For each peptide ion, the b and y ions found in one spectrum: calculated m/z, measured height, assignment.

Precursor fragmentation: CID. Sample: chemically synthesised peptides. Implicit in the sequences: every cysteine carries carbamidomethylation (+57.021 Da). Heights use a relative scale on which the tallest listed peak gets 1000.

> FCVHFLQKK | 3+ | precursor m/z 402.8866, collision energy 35
147.1128|50 = y1+
258.6788|40 = y4++
272.6205|50 = b4++
275.2078|10 = y2+
308.1064|170 = b2+
332.2130|200 = y5++
346.1547|60 = b5++
450.2767|1000 = y7++
466.7260|20 = b7++
516.3504|100 = y4+
530.7735|570 = b8++
544.2336|140 = b4+
663.4188|100 = y5+
691.3021|20 = b5+
800.4777|10 = y6+
804.3862|20 = b6+
932.4447|60 = b7+

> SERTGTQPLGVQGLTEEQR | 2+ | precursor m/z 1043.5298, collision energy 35
303.1775|110 = y2+
373.1830|37 = b3+
432.2201|159 = y3+
474.2307|24 = b4+
514.2620|24 = b10++
531.2521|12 = b5+
561.2627|37 = y4+
615.3279|37 = y11++
627.8255|12 = b12++
632.2998|37 = b6+
656.3362|24 = b13++
662.3104|61 = y5+
663.8542|37 = y12++
727.8835|24 = y13++
760.3584|219 = b7+
775.3945|49 = y6+
832.4159|183 = y7+
857.4112|12 = b8+
892.4447|12 = b17++
935.4925|1000 = y17++
956.4739|24 = b18++
960.4745|146 = y8+
970.4952|171 = b9+
1000.0138|159 = y18++
1027.5167|73 = b10+
1059.5430|61 = y9+
1116.5643|219 = y10+
1126.5851|159 = b11+
1229.6484|37 = y11+
1254.6437|183 = b12+
1311.6652|49 = b13+
1326.7012|768 = y12+
1424.7493|110 = b14+
1454.7598|37 = y13+
1525.7969|24 = b15+
1555.8075|37 = y14+
1612.8290|85 = y15+
1654.8395|219 = b16+
1713.8766|122 = y16+
1783.8821|415 = b17+
1911.9407|134 = b18+

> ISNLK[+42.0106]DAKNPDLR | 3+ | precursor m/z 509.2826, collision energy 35
175.1190|20 = y1+
201.1234|90 = b2+
250.6450|30 = y4++
288.2030|460 = y2+
299.6816|10 = b5++
307.6665|20 = y5++
315.1663|40 = b3+
371.7140|10 = y6++
403.2299|20 = y3+
407.2325|210 = y7++
428.2504|40 = b4+
456.7611|40 = b8++
464.7460|60 = y8++
500.2827|270 = y4+
513.7825|10 = b9++
549.7988|190 = y9++
598.3559|40 = b5+
606.3408|130 = y10++
614.3256|130 = y5+
619.8224|510 = b11++
663.3622|1000 = y11++
706.8782|1000 = y12++
713.3828|140 = b6+
784.4199|50 = b7+
912.5149|40 = b8+
1026.5579|50 = b9+

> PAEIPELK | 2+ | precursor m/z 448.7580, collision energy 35
147.1128|80 = y1+
169.0972|270 = b2+
243.6497|70 = y4++
260.1969|730 = y2+
298.1397|330 = b3+
300.1918|20 = y5++
364.7131|40 = y6++
389.2395|20 = y3+
400.2316|10 = y7++
411.2238|400 = b4+
486.2922|560 = y4+
508.2766|30 = b5+
599.3763|310 = y5+
637.3192|650 = b6+
728.4189|1000 = y6+
750.4033|110 = b7+
799.4560|550 = y7+

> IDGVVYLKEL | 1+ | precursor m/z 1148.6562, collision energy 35
389.2395|70 = y3+
484.2766|20 = b5+
502.3235|100 = y4+
647.3399|450 = b6+
665.3868|190 = y5+
760.4240|300 = b7+
764.4553|70 = y6+
888.5189|140 = b8+
920.5452|430 = y8+
1017.5615|1000 = b9+
1035.5721|50 = y9+

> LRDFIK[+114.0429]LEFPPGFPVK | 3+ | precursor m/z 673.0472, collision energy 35
270.1924|20 = b2+
322.6920|30 = y6++
343.2340|60 = y3+
371.2183|240 = y7++
385.2194|20 = b3+
444.2585|160 = b6++
490.3024|20 = y4+
500.8005|150 = b7++
509.2738|30 = y9++
532.2878|60 = b4+
547.3239|30 = y5+
565.3218|440 = b8++
638.8561|1000 = b9++
644.3766|280 = y6+
645.3719|730 = b5+
686.8848|50 = y11++
687.3824|120 = b10++
735.9088|30 = b11++
741.4294|900 = y7+
743.4268|60 = y12++
764.4196|20 = b12++
816.9611|20 = y13++
837.9537|100 = b13++
874.4745|20 = y14++
886.4802|50 = b14++
887.5098|140 = b6+
888.4978|500 = y8+
936.0143|50 = b15++
952.5251|20 = y15++
1000.5938|50 = b7+
1017.5404|130 = y9+
1129.6365|60 = b8+
1130.6245|80 = y10+
1276.7048|60 = b9+

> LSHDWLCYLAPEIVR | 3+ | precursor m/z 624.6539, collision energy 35
201.1234|20 = b2+
227.1082|20 = b4++
274.1874|20 = y2+
307.1870|200 = y5++
342.7056|50 = y6++
387.2714|30 = y3+
399.2476|20 = y7++
453.2092|10 = b4+
456.7053|50 = b7++
480.7793|40 = y8++
516.3140|50 = y4+
538.2369|190 = b8++
560.7946|70 = y9++
594.7789|450 = b9++
613.3668|1000 = y5+
617.3367|20 = y10++
630.2975|10 = b10++
639.2885|20 = b5+
678.8239|20 = b11++
684.4039|410 = y6+
710.3763|30 = y11++
743.3452|10 = b12++
752.3726|40 = b6+
797.4880|120 = y7+
799.8872|20 = b13++
836.4193|40 = y13++
849.4214|20 = b14++
912.4033|50 = b7+
960.5513|70 = y8+
1075.4666|50 = b8+
1188.5507|30 = b9+
1259.5878|70 = b10+

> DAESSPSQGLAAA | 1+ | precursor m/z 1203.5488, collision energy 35
530.2933|30 = y6+
674.2628|10 = b7+
714.3781|530 = y8+
801.4101|120 = y9+
802.3214|120 = b8+
859.3428|60 = b9+
888.4421|100 = y10+
972.4269|430 = b10+
1017.4847|80 = y11+
1043.4640|610 = b11+
1088.5219|70 = y12+
1114.5011|1000 = b12+